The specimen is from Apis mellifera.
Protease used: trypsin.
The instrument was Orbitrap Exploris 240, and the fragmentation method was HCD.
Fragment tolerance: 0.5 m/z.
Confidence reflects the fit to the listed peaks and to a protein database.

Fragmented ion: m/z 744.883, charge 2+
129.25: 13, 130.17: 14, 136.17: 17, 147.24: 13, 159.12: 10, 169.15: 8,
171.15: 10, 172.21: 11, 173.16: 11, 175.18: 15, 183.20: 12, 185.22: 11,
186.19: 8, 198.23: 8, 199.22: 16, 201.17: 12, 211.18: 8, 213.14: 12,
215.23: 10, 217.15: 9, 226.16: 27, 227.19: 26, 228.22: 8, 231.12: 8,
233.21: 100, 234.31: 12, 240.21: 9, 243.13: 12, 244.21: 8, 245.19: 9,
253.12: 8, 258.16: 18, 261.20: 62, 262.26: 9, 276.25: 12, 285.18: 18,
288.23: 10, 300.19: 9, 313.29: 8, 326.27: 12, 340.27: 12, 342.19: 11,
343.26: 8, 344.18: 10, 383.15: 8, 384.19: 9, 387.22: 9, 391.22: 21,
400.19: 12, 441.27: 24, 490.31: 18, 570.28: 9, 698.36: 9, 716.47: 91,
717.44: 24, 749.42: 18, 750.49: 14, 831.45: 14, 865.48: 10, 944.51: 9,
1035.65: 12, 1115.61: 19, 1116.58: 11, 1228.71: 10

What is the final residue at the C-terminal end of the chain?
The residue is lysine (K).

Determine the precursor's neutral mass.
Subtract 1.00728 from the m/z and multiply the result by 2: 1487.751 Da.

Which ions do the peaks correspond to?
y1 +K (147.24) | y2 +E (276.25) | y3 +D (391.22) | y4 +V (490.31) | y6 +PE (716.47) | y7 +D (831.45) | y8 +L (944.51) | y10 +GN (1115.61) | y11 +I (1228.71) | b2 +IF (261.20) | y1-H2O (129.25) | y1-NH3 (130.17) | y6-H2O (698.36) | b2-H2O (243.13) | a2 (233.21) | y6 isotope (717.44) | y10 isotope (1116.58)

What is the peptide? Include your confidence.
  IFIGNLDPEVDEK, probability 99%